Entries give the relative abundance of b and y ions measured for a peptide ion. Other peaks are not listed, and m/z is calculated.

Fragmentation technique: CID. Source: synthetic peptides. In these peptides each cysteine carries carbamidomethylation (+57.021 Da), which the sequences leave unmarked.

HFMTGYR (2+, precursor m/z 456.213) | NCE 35
627.292[1000] (y5)
285.135[623] (b2)
774.360[616] (y6)
496.251[167] (y4)
175.119[116] (y1)
737.308[56] (b6)
416.175[43] (b3)
395.204[42] (y3)
248.629[21] (y4++)
387.684[16] (y6++)
517.223[13] (b4)
369.157[12] (b6++)
574.244[10] (b5)
259.115[9] (b4++)
338.182[6] (y2)
314.150[3] (y5++)

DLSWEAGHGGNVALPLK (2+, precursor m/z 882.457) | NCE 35
1407.665[1000] (b14)
824.944[457] (y16++)
868.525[419] (y9)
1133.643[412] (y12)
357.250[401] (y3)
1062.605[397] (y11)
1294.581[242] (b13)
1262.685[239] (y13)
1005.584[186] (y10)
724.886[182] (y14++)
768.402[182] (y15++)
896.390[169] (b8)
1223.544[129] (b12)
811.504[108] (y8)
759.331[93] (b7)
631.272[89] (b5)
631.846[89] (y13++)
953.411[89] (b9)
470.334[76] (y4)
541.371[69] (y5)
1124.476[65] (b11)
1617.802[58] (b16)
702.309[50] (b6)
567.325[36] (y12++)
752.863[35] (b15++)
754.482[35] (y7)
640.439[28] (y6)
647.794[24] (b13++)
809.405[22] (b16++)
704.336[21] (b14++)
612.276[21] (b12++)
502.230[17] (b4)
1448.765[16] (y14)
1010.433[16] (b10)
503.296[13] (y10++)
316.150[13] (b3)
531.806[11] (y11++)
1535.797[8] (y15)
260.197[5] (y2)
477.209[3] (b9++)
1504.718[3] (b15)

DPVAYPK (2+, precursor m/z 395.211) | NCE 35
478.266[1000] (y4)
577.334[714] (y5)
337.697[495] (y6++)
312.155[399] (b3)
407.229[367] (y3)
383.193[244] (b4)
213.087[208] (b2)
244.166[170] (y2)
289.171[162] (y5++)
546.256[99] (b5)
643.309[24] (b6)
147.113[23] (y1)
674.387[11] (y6)
239.637[1] (y4++)

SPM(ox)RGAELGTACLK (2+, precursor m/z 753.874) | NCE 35
745.330[1000] (b7)
649.334[922] (y6)
762.418[793] (y7)
858.414[662] (b8)
420.228[598] (y3)
1087.520[592] (b11)
1019.519[562] (y10)
1360.635[488] (b13)
592.312[449] (y5)
661.831[428] (y12++)
491.265[400] (y4)
588.314[386] (y11++)
1247.551[384] (b12)
710.358[326] (y13++)
624.279[316] (b12++)
1016.483[297] (b10)
680.821[285] (b13++)
891.460[232] (y8)
544.264[203] (b11++)
616.287[197] (b6)
260.197[164] (y2)
915.435[162] (b9)
488.229[161] (b4)
1175.620[114] (y11)
545.250[65] (b5)
458.221[64] (b9++)
429.711[57] (b8++)
962.498[56] (y9)
446.234[46] (y8++)
510.263[46] (y10++)
332.127[6] (b3)

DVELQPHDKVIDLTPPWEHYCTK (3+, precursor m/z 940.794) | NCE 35
1217.541[1000] (y9)
609.274[699] (y9++)
802.420[408] (b14++)
1603.833[229] (b14)
1120.488[202] (y8)
695.354[142] (b12++)
751.896[106] (b13++)
1389.701[100] (b12)
708.313[95] (y5)
1318.589[94] (y10)
457.229[91] (b4)
344.145[88] (b3)
560.748[81] (y8++)
659.798[73] (y10++)
850.946[66] (b15++)
585.288[56] (b5)
837.356[53] (y6)
1001.491[51] (y16++)
581.299[44] (b10++)
1207.095[41] (b20++)
1125.563[41] (b19++)
1502.785[37] (b13)
1023.435[37] (y7)
571.254[37] (y4)
637.841[36] (b11++)
1161.590[33] (b10)
819.400[33] (b7)
1274.674[32] (b11)
408.191[28] (y3)
899.473[28] (b16++)
1070.020[24] (y17++)
1546.699[22] (y12)
773.853[19] (y12++)
1062.521[19] (b9)
1431.673[18] (y11)
992.512[18] (b17++)
1337.634[17] (b22++)
1303.639[16] (y21++)
716.340[16] (y11++)
830.395[14] (y13++)
1057.034[14] (b18++)
1182.576[14] (y19++)
512.221[13] (y7++)
1239.118[9] (y20++)
531.764[8] (b9++)
682.341[7] (b6)
934.427[5] (b8)
1659.784[3] (y13)
410.203[3] (b7++)
1353.173[2] (y22++)
1886.947[2] (y15)
419.182[1] (y6++)
1758.852[1] (y14)
286.131[1] (y4++)

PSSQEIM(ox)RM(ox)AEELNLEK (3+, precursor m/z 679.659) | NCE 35
926.943[1000] (y15++)
819.397[329] (y13++)
754.876[316] (y12++)
624.816[198] (y10++)
874.452[198] (y7)
883.427[188] (y14++)
646.784[171] (b11++)
745.409[163] (y6)
945.489[157] (y8)
945.932[157] (b16++)
698.334[144] (y11++)
616.366[137] (y5)
711.305[128] (b12++)
582.263[123] (b10++)
824.869[100] (b14++)
529.225[83] (b5)
642.309[70] (b6)
503.282[66] (y4)
546.744[65] (b9++)
546.766[65] (y9++)
789.345[45] (b7)
473.227[41] (b8++)
473.248[41] (y8++)
400.183[38] (b4)
389.239[30] (y3)
1092.481[26] (b9)
1092.524[26] (y9)
276.155[22] (y2)
272.124[11] (b3)
437.729[11] (y7++)
1292.561[7] (b11)
373.208[7] (y6++)
1163.518[4] (b10)
1421.604[3] (b12)
1534.688[3] (b13)
252.145[2] (y4++)
1248.625[1] (y10)

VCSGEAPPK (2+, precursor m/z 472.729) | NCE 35
685.352[1000] (y7)
423.195[238] (y8++)
260.106[231] (b2)
341.218[169] (y3)
598.320[106] (y6)
412.255[91] (y4)
604.240[71] (b6)
845.382[59] (y8)
244.166[36] (y2)
347.138[35] (b3)
533.202[25] (b5)
541.298[19] (y5)
701.292[19] (b7)
798.345[12] (b8)
343.179[8] (y7++)
147.113[6] (y1)
404.160[3] (b4)
299.663[2] (y6++)
271.153[1] (y5++)

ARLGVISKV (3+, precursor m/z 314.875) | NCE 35
223.652[1000] (y4++)
446.297[977] (y4)
333.213[853] (y3)
497.319[796] (b5)
305.705[779] (b6++)
249.163[628] (b5++)
398.251[181] (b4)
273.186[48] (y5++)
349.221[35] (b7++)
413.269[34] (b8++)
358.239[24] (y7++)
246.181[23] (y2)
228.146[19] (b2)
341.230[14] (b3)
199.629[14] (b4++)
545.366[13] (y5)
118.086[11] (y1)
171.118[11] (b3++)
167.110[10] (y3++)
610.404[6] (b6)
301.697[5] (y6++)
436.290[4] (y8++)
697.436[1] (b7)
602.387[1] (y6)
114.576[1] (b2++)
715.471[1] (y7)

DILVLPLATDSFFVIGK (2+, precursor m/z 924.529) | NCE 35
1294.704[1000] (y12)
1407.788[281] (y13)
554.355[205] (b5)
441.271[167] (b4)
704.398[93] (y13++)
1013.530[92] (y9)
342.202[84] (b3)
1644.925[79] (b15)
1084.567[59] (y10)
835.529[51] (b8)
810.474[47] (y15++)
1531.841[44] (b14)
647.856[44] (y12++)
912.483[30] (y8)
1506.857[27] (y14)
764.492[23] (b7)
797.456[23] (y7)
753.932[21] (y14++)
1432.772[16] (b13)
563.355[15] (y5)
710.424[13] (y6)
317.218[13] (y3)
1197.651[13] (y11)
651.408[12] (b6)
936.576[11] (b9)
1051.603[11] (b10)
416.287[11] (y4)
1285.704[10] (b12)
1138.635[9] (b11)
867.016[5] (y16++)
1701.946[4] (b16)
1619.941[2] (y15)
507.269[1] (y9++)
599.329[1] (y11++)